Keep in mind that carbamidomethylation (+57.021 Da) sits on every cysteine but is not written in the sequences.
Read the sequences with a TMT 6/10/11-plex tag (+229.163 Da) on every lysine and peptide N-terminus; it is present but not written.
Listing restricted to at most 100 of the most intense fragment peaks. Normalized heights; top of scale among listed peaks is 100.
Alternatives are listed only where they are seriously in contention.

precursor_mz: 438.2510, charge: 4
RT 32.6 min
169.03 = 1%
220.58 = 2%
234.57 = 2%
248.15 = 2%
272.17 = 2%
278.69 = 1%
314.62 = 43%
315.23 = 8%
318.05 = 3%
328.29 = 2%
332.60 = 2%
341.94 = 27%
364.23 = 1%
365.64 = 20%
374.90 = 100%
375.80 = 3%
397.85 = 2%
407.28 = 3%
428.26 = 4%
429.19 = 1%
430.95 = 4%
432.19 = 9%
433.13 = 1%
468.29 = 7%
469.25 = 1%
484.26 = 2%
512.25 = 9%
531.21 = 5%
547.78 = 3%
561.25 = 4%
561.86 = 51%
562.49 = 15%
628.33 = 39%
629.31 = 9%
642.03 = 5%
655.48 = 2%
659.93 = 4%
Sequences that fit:
- MAVPTCLLQMK: probable
Modifications: only the fixed ones
Elemental formula: C71[13C]8H138N16[15N]2O19S3
Share of listed intensity explained: 72%
Protein: COMM domain-containing protein 9 (COMMD9, Q9P000)
Position in protein: 142-152
Measured neutral mass: 1748.975 Da
Stretches of unproven order: M1-A2, C6-L7, Q9-K11
What each peak is: y4^2 = 374.90, y7^2 = 561.86, b4^2 = 314.62, b4 = 628.33, b5^2 = 365.64, b4 iso1 = 629.31, b2 = 432.19, b3 = 531.21, y9^2 = 659.93, y3^2 = 318.05, b2 iso1 = 433.13

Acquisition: Derived from Homo sapiens. Proteolysis: trypsin. Spectra were recorded on Orbitrap Fusion Lumos using CID fragmentation. Fragment m/z values are accurate only to about 0.5.